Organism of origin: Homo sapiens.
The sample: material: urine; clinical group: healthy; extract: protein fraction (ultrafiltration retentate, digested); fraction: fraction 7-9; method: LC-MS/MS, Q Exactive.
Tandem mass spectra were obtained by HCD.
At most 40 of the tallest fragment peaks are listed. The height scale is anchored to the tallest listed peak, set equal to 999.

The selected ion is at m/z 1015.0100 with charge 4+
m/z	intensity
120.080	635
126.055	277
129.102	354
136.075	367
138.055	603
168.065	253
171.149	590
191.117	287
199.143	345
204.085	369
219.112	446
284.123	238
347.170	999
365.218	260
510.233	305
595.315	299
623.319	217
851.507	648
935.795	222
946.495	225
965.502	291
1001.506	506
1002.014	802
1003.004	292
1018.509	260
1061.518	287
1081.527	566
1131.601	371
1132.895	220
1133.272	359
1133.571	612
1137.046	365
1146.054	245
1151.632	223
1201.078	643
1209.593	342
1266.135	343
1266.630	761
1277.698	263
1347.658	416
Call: VVGEQFTLEC[+57.0215]GPPWGHPEPTVSWWKDGKPLALQPGR picked at isotope +1, 0.55 / VVGEQ[+0.9840]FTLEC[+57.0215]GPPWGHPEPTVSWWKDGKPLALQPGR, 0.05
Ions assigned, assuming the first:
851.507 → y(8)
120.080 → F immonium
171.149 → a(2)
1131.601 → y(20)++
199.143 → b(2)
1061.518 → y(28)+++
1018.509 → y(27)+++
1151.632 → y(11)
1132.895 → y(30)+++
Likely also present: FAQYLQQC[+57.0215]PFEDHVKLVNEVTEFAK (3+), giving b(2) 219.112, b(3) 347.170, y(3) 365.218, b(4) 510.233, b(5) 623.319, y(11) 1277.698